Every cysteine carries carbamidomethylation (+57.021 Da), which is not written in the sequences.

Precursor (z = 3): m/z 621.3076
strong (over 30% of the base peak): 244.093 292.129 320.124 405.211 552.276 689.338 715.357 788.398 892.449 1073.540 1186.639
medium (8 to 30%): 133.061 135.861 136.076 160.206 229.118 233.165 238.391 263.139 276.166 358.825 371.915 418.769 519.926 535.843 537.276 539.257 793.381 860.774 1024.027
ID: N[+0.9840]GFIDQIDGIVHFETR
Confidence: near certain
Theoretical neutral mass: 1860.9006 Da
Bonds covered: 9 of 15
Source protein: COP9 signalosome complex subunit 4 (COPS4, Q9BT78)
Residues: 349-364
Annotation: 276.166 is y2; 405.211 is y3; 552.276 is y4; 689.338 is y5; 788.398 is y6; 1073.540 is y9; 537.276 is y9^2+; 1186.639 is y10; 715.357 is y12^2+; 320.124 is b3; 292.129 is a3; 229.118 is ID internal; 244.093 is DQ internal

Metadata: Taxon: Homo sapiens. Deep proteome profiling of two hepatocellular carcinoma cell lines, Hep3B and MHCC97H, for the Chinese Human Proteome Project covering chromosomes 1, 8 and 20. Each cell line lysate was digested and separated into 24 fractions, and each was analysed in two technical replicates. Sample details: run type: fraction series; strain: Hep3B; material: cells; health: hepatocellular carcinoma; method: Q Exactive, data-dependent LC-MS/MS; fraction: fraction 6. Fragmentation used: HCD.